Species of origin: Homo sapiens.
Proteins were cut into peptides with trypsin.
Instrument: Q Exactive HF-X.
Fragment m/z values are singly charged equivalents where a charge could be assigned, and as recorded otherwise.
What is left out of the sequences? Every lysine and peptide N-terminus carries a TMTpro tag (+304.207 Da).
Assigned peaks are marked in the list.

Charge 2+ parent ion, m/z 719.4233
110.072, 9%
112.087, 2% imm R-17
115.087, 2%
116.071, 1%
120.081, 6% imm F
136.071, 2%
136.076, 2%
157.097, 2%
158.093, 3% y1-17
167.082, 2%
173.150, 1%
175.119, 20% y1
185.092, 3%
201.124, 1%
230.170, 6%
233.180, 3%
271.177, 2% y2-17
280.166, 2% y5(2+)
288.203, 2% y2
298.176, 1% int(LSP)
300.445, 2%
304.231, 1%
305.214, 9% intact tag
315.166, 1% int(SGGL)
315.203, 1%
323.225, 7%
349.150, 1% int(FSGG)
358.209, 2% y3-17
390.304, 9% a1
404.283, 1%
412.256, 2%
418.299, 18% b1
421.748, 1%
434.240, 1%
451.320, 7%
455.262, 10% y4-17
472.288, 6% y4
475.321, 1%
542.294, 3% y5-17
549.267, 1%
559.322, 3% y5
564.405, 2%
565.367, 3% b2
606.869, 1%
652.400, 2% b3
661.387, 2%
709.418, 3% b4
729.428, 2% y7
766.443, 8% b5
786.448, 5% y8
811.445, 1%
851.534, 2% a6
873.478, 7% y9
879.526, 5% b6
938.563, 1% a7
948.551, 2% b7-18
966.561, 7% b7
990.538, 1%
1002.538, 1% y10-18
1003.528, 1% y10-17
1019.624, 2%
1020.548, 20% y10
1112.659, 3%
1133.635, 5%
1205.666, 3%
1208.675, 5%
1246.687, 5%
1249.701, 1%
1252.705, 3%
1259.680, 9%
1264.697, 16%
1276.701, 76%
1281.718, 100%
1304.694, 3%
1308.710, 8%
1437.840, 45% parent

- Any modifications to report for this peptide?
  No, none to report.

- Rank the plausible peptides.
  IFSGGLSPSLR
Estimated probability: 0.99
Not ruled out: none in contention